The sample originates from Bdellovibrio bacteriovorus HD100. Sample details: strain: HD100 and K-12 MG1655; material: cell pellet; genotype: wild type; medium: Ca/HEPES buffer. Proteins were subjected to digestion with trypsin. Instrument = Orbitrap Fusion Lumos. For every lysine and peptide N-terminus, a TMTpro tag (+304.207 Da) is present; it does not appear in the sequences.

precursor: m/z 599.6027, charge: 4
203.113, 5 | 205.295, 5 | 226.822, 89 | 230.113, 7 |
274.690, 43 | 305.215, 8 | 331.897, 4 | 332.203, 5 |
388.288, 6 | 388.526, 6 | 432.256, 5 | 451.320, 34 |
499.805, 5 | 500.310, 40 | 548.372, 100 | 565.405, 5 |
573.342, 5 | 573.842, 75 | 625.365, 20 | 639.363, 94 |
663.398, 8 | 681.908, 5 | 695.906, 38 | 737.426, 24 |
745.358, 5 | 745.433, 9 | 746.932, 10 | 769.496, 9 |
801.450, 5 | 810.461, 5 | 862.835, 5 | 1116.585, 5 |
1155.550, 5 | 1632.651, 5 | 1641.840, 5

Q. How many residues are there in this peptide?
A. Its length is 12 residues.

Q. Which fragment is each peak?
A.
- y(1), 451.32
- y(2), 548.37
- y(2) 2+, 274.69
- y(3), 663.40
- y(3) 2+, 332.20
- y(8) 2+, 625.37
- b(3) 2+, 500.31
- b(4) 2+, 573.84
- b(5) 2+, 639.36
- b(6) 2+, 695.91
- b(8) 2+, 810.46
- y(11)-NH3, 1641.84
- b(7)-H2O 2+, 737.43
- b(8)-H2O 2+, 801.45
- internal TQ, 230.11
- tag ion, 305.22

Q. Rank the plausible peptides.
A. KFDFMITQLDPK, probability 0.99

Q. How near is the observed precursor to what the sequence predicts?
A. Theoretical m/z 599.6023; mass error +0.6 ppm.